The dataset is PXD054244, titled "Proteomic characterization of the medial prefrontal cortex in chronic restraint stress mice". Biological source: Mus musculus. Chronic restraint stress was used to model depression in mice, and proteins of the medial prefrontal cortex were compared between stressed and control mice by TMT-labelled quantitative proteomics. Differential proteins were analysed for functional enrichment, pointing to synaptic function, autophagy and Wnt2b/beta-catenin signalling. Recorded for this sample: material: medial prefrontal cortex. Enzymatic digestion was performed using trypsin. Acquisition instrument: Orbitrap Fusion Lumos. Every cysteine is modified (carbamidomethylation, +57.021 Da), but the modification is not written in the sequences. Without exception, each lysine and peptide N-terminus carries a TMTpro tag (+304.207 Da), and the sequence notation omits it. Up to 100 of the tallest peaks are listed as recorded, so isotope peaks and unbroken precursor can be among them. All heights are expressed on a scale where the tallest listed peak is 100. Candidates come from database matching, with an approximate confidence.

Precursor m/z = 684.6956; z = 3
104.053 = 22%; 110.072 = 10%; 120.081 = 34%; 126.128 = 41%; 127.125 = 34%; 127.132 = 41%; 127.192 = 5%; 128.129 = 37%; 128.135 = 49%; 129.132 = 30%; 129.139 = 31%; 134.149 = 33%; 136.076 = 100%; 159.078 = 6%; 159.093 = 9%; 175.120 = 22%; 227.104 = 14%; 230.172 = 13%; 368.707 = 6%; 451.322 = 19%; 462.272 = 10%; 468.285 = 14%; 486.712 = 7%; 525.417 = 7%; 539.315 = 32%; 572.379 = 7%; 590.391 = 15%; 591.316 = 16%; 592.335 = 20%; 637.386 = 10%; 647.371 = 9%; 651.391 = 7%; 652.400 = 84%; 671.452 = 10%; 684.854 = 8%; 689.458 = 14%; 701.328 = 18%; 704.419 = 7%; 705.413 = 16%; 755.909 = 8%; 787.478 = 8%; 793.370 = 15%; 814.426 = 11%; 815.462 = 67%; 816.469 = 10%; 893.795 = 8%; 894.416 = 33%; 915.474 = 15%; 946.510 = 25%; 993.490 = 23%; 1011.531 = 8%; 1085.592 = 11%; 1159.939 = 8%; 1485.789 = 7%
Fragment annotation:
- 175.12: y1 +R
- 462.27: y4 +SSI
- 591.32: y5 +E
- 793.37: y7 +SD
- 894.42: y8 +T
- 993.49: y9 +V
- 468.29: b1 +Y
- 539.32: b2 +A
- 652.40: b3 +I
- 815.46: b4 +Y
- 946.51: b5 +M
- 104.05: M immonium
- 136.08: Y immonium
- 126.13: tag reporter
- 127.13: tag reporter
- 127.13: tag reporter
- 128.13: tag reporter
- 128.14: tag reporter
- 129.13: tag reporter
- 129.14: tag reporter
- 134.15: tag reporter
- 816.47: b4 M+1
Proposed sequence: YAIYMIVTSDESSIR (prob. 99%)
Formula: C85[13C]7H147N19[15N]2O29S
Calculated mass: 2051.0570 Da
Precursor mass error: +3.9 ppm
Bonds covered: 11 of 14
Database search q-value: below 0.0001
Precursor neutral mass: 2051.065 Da